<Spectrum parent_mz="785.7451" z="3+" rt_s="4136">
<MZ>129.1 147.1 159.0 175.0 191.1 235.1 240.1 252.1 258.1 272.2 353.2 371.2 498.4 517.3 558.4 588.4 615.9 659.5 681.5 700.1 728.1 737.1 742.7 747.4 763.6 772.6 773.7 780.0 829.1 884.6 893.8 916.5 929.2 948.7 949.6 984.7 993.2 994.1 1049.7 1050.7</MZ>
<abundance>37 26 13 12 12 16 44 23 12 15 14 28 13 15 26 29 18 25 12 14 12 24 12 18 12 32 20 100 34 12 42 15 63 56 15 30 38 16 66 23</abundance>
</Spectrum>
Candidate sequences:
- EKLQAELAELDAQEKAAEAAAR 0.99
Modified residues: none
Molecular formula: C99H167N29O37
Calculated monoisotopic mass: 2354.2078 Da
Precursor mass error: +2.4 ppm
Intensity explained: 70%
Backbone bonds with an ion: 16 of 21
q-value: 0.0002
Protein: Uncharacterized protein (HKX05_05235, A0A7Y7QYL0)
Observed mass: 2354.213 Da
Marked peaks: y1 (175.0), y3(2+) (159.0), y5 (517.3), y6 (588.4), y7 (659.5), y9 (916.5), y11(2+) (558.4), y12(2+) (615.9), y14(2+) (737.1), y15(2+) (772.6), y16(2+) (829.1), y17(2+) (893.8), y18(2+) (929.2), y19(2+) (993.2), y20(2+) (1049.7), y20(3+) (700.1), b2 (258.1), b3 (371.2), b18(2+) (984.7), y15-18(2+) (763.6), b2-18 (240.1), b3-18 (353.2), y14-18(2+) or b21(3+) (728.1), b16(2+) or y17-18(2+) (884.6), precursor-18(3+) (780.0)

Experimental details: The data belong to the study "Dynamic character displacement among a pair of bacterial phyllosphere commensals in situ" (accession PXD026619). Species in the dataset: Rhizobium sp. Leaf68 and Sphingomonas sp. Leaf257. Proteins were digested with trypsin. The spectra come from Orbitrap Fusion, and fragmentation was by HCD. Fragment masses are of low resolution, good to about 0.5 m/z.